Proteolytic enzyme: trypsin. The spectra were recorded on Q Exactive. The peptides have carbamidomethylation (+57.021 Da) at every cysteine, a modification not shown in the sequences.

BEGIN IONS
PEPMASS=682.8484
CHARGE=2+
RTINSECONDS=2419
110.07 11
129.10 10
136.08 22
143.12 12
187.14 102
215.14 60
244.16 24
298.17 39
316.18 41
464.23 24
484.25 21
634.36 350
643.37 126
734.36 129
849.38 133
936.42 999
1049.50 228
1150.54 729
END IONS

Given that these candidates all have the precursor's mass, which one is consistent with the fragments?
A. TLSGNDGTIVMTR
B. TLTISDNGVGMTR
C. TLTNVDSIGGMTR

Answer: B

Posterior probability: 0.99
Identified fragments: 187.14 (a2) | 215.14 (b2) | 298.17 (b3-18) | 316.18 (b3) | 464.23 (y4) | 734.36 (y7) | 849.38 (y8) | 936.42 (y9) | 1049.50 (y10) | 1150.54 (y11)